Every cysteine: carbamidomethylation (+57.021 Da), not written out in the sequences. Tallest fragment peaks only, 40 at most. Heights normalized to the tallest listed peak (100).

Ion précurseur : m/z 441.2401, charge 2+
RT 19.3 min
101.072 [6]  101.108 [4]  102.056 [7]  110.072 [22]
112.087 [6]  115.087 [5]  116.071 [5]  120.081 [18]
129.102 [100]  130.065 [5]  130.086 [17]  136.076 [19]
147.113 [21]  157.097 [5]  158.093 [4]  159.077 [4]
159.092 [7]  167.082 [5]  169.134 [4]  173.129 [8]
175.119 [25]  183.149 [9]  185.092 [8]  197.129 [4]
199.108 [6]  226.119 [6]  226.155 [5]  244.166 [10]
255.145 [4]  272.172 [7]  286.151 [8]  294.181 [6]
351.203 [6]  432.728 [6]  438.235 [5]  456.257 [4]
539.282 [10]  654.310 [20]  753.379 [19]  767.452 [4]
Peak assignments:
* 147.11 = y1
* 294.18 = y2
* 351.20 = y3
* 438.24 = y4
* 539.28 = y5
* 654.31 = y6
* 753.38 = y7
* 129.10 = y1-H2O
* 130.09 = y1-NH3
* 101.11 = a1
* 432.73 = precursor-NH3++
* 120.08 = immonium F
Interpretation: KVDTSGFK
Reliability: 0.99
Chemical formula: C39H64N10O13 | Precursor mass error: +0.2 ppm | Explained intensity: 53% | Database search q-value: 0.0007 | Order taken from the database: none

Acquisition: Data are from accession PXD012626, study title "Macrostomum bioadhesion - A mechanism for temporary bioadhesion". Source organism: Macrostomum lignano. Sample conditions: strain: DV1. Digestion was done with trypsin. Instrument: Q Exactive; fragmentation: HCD.